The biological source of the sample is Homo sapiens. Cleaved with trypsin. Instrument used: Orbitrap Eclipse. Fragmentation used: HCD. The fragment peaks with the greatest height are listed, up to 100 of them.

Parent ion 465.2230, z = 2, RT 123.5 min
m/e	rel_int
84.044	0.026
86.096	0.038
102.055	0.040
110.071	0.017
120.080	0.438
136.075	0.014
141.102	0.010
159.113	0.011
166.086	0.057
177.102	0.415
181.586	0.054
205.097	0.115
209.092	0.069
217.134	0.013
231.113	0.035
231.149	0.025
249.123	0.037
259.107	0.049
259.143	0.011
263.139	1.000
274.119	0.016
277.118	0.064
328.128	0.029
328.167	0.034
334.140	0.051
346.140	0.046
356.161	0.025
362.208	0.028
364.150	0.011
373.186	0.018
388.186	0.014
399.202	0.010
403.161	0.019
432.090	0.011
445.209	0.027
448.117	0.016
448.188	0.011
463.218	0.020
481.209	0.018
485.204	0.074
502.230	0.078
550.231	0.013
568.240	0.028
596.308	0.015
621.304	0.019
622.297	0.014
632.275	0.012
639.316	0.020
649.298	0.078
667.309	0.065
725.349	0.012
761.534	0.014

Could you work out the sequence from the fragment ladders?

The precursor is at m/z 465.2230, its charge is 2+, and its neutral mass is 928.431 Da.

Starting from water plus a proton (19.018), the y series reads from the C-terminus:
y1 166.086: +147.068 = F
y2 263.139: +97.053 = P
y3 362.208: +99.069 = V
y5 596.308: +234.100 = a gap that could be A + Y, or F + S, or H + P
y6 725.349: +129.041 = E
The whole peptide (MH+) lies 204.09 above the last y ion, matching a gap that could be F + G

Reading from the N-terminal end, the b series starts at a proton (1.007):
b2 205.097: +204.090 = a gap that could be F + G
b3 334.140: +129.043 = E
b4 481.209: +147.069 = F
b5 568.240: +87.031 = S
b6 667.309: +99.069 = V
From the last b ion to the whole peptide (MH+, less water): 244.12 = a gap that could be F + P, or L/I + M

These steps get as far as [204.090 Da]EFSVPF, leaving the gaps open.

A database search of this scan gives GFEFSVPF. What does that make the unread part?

GF weighs 204.090, for the gap of 204.090.
Peptide mass: 928.433 Da (calculated).

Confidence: very high, 99%
Marked peaks:
* 166.086 = y1
* 263.139 = y2
* 362.208 = y3
* 596.308 = y5
* 725.349 = y6
* 205.097 = b2
* 334.140 = b3
* 481.209 = b4
* 568.240 = b5
* 667.309 = b6
* 550.231 = b5-18
* 649.298 = b6-18
* 177.102 = a2
* 639.316 = a6
* 249.123 = int FE-28
* 259.107 = int FE-18
* 277.118 = int FE
* 346.140 = int EFS-18
* 364.150 = int EFS
* 463.218 = int EFSV
* 84.044 = imm(E-18)
* 102.055 = imm(E)
* 120.080 = imm(F)